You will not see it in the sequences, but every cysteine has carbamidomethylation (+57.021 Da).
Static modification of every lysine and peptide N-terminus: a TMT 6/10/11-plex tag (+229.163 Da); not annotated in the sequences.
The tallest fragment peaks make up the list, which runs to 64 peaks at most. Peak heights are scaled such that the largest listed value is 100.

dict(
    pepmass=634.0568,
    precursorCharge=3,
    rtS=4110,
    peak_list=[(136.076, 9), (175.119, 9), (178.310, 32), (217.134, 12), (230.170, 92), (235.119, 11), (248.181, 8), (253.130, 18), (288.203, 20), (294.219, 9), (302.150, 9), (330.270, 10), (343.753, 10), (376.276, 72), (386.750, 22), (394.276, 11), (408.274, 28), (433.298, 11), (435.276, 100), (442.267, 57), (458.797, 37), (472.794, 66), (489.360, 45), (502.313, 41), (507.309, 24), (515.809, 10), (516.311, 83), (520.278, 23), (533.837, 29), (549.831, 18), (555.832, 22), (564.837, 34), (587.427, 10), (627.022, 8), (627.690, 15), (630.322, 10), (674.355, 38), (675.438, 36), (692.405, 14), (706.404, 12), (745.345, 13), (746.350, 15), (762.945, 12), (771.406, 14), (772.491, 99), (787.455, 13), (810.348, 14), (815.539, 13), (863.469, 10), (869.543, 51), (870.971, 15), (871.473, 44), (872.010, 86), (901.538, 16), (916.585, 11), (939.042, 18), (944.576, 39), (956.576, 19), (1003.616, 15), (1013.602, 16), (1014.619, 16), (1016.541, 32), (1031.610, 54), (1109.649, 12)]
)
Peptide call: KVEESPPWLK - secure
Elemental formula: C81[13C]12H149N16[15N]3O22
Precursor mass error: +2.5 ppm
Explained intensity: 56%
Bond coverage: 9 of 9
Protein: Protein CHAPERONE-LIKE PROTEIN OF POR1, chloroplastic (CPP1, Q9FN50)
Neutral mass: 1899.149 Da
Residues whose order the peaks leave open: none
Explained peaks:
435.28: y_5++
772.49: y_4
230.17: intact tag
516.31: b_5++
376.28: y_1
472.79: b_4++
1031.61: b_5
869.54: y_5
489.36: y_2
944.58: b_4
675.44: y_3
564.84: b_6++
408.27: b_3++
507.31: b_5-H2O++
555.83: b_6-H2O++
386.75: y_4++
956.58: y_6
1013.60: b_5-H2O
1003.62: a_5
815.54: b_3
762.95: b_9++
706.40: b_8++
916.59: a_4
343.75: b_2++
587.43: b_1
294.22: b_1++

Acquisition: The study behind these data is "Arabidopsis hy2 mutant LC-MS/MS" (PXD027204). The sample was taken from Arabidopsis thaliana. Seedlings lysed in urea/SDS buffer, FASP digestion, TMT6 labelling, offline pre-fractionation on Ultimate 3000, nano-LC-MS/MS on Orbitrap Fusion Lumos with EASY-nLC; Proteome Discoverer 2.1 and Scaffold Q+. The sample: strain: Col-4; material: seedlings; genotype: wild type; medium: half-strength Murashige and Skoog, 1% sucrose, agar; fraction: 5. The digestion used trypsin. Peptides were fragmented with HCD and the spectra were recorded on Orbitrap Fusion Lumos.